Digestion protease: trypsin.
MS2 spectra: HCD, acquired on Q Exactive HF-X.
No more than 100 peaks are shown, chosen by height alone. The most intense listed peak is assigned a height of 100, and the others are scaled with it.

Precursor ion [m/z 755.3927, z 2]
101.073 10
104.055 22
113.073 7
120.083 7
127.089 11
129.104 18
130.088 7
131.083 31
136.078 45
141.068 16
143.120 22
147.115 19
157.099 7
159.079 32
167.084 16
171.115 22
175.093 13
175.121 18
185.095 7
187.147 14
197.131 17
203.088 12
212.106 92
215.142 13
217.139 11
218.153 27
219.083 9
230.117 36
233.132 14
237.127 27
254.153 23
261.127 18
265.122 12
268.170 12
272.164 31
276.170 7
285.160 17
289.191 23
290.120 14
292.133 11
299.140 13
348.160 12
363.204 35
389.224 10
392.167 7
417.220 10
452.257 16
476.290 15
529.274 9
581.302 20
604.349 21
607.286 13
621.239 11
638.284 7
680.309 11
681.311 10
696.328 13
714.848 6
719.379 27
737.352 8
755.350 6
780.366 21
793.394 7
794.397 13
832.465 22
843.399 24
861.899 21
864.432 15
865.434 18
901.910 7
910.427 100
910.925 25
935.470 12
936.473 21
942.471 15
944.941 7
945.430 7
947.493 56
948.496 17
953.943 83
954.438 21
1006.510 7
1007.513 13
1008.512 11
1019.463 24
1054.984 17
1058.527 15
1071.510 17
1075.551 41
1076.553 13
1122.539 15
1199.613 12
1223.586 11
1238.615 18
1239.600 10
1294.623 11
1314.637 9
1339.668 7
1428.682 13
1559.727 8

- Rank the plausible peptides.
  GLTYQDLDQISTR
Probability correct: 99%

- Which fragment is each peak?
  - imm. Q, 101.073
- imm. Y, 136.078
- a2, 143.120
- b2, 171.115
- y1, 175.121
- b3-H2O, 254.153
- b3, 272.164
- y2, 276.170
- y3, 363.204
- b4-H2O, 417.220
- y4, 476.290
- y9-H2O++, 529.274
- y5, 604.349
- y6, 719.379
- y7, 832.465
- y8, 947.493
- y8 13C, 948.496
- y9-NH3, 1058.527
- y9, 1075.551
- y9 13C, 1076.553
- y10, 1238.615
- y11, 1339.668
Apparently also in the isolation window: LTATDAAAINEFDR, 2+, precursor 754.38. Ions: b2 215.142, y5 680.309, y6 793.394, y7 864.432, y8 935.470, y9 1006.510